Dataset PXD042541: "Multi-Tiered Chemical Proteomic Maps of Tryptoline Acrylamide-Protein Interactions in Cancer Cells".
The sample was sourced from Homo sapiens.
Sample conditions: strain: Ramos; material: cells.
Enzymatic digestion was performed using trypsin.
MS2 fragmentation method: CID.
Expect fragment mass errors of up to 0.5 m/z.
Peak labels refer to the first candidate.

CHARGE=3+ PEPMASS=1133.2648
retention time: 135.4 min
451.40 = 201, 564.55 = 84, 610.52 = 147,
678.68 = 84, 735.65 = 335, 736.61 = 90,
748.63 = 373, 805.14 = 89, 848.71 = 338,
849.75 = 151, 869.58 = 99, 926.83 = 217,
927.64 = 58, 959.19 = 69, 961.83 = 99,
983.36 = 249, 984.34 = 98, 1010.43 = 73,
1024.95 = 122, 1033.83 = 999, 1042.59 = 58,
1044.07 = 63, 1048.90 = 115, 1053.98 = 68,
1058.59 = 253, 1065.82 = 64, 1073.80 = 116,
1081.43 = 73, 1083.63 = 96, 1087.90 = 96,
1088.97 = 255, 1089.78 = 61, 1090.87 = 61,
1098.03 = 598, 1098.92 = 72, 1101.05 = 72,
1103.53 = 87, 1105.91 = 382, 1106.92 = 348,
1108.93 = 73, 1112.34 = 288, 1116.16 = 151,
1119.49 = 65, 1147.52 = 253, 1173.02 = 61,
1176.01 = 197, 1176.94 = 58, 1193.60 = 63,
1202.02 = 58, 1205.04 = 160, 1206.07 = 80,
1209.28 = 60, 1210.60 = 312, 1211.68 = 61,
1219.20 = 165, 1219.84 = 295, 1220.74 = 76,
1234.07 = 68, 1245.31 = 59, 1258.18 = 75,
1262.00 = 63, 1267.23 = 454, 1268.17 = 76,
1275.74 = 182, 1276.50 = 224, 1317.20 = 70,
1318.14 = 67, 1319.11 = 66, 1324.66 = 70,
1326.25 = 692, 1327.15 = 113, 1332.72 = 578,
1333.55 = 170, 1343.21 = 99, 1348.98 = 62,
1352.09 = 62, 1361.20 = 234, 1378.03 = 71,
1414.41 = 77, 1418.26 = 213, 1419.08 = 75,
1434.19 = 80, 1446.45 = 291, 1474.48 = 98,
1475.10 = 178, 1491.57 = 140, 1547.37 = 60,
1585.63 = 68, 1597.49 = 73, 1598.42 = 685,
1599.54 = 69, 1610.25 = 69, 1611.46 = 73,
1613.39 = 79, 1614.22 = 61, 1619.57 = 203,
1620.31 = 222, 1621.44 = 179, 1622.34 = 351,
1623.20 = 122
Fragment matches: 1033.83: b15(2+) | 1105.91: y8 | 748.63: b4 | 848.71: y5 | 735.65: y4 | 1219.84: b8 | 1147.52: b17(2+) or y18(2+) | 983.36: b14(2+) | 926.83: b13(2+) | 451.40: y1 | 1176.01: b18(2+) | 1275.74: b20(2+) | 1219.20: b19(2+) | 1205.04: y9 | 849.75: y5 13C | 610.52: b8(2+) | 1048.90: y7 | 961.83: y6 | 869.58: b12(2+) | 1474.48: b24(2+) | 1087.90: y8-H2O | 736.61: y4 13C | 805.14: b11(2+) | 678.68: y3 | 564.55: y2 | 1206.07: y9 13C | 1220.74: b8 13C | 1348.98: b9
Potential peptides:
- [TMTpro]-ITNDAREDEMEENLTQVGSILGNLK[TMTpro] [99%]
Precursor mass error: +1.0 ppm | Share of listed intensity explained: 35% | Protein's organism: Homo sapiens | Observed mass: 3396.773 Da